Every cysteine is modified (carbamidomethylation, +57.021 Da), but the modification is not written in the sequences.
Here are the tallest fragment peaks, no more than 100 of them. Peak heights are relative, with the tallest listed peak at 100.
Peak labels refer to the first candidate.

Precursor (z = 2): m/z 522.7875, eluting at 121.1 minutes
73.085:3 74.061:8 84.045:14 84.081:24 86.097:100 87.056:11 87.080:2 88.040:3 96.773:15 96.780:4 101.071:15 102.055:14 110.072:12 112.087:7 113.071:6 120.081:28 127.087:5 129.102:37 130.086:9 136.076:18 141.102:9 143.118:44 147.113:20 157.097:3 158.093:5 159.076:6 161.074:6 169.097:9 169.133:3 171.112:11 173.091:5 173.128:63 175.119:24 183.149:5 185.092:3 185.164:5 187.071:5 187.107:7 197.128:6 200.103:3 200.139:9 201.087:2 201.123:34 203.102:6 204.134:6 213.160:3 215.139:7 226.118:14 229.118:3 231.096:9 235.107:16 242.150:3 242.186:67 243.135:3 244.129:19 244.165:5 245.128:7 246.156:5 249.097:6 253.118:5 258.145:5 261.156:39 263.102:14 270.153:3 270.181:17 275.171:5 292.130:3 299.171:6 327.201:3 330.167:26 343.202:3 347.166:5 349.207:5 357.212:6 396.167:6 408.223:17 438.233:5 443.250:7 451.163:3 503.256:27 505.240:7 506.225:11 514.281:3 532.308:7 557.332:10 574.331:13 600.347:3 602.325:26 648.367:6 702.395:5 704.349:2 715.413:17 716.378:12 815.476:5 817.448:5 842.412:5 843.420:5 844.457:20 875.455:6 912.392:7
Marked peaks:
| m/z | ion |
|---|---|
| 175.119 | y1 +R |
| 347.166 | y3 +GS[+27.9949] |
| 503.256 | y5 +GV |
| 602.325 | y6 +V |
| 715.413 | y7 +I |
| 844.457 | y8 +E |
| 201.123 | b2 +SL |
| 330.167 | b3 +E |
| 443.250 | b4 +I |
| 158.093 | y1-NH3 |
| 349.207 | y7-H2O^2+ |
| 173.128 | a2 |
| 514.281 | parent-NH3^2+ |
| 270.181 | internal-IVG |
| 84.045 | imm. E-H2O |
| 86.097 | imm. L/I |
| 102.055 | imm. E |
| 112.087 | imm. R-NH3 |
Best hit: SLEIVGVGS[+27.9949]R (0.85)
Modified residues: formylation on S9
Chemical formula: C44H77N13O16
Calculated mass: 1043.5611 Da
Intensity explained: 35%
Backbone bonds with an ion: 6 of 9
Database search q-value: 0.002
Observed mass: 1043.560 Da
Stretches of unproven order: S1-L2, G6-V7, G8-S9

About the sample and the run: Experimental condition: organism: Synechococcus; treatment: cyanophage infection. Digestion: trypsin. The instrument was Q Exactive, and the fragmentation method was HCD.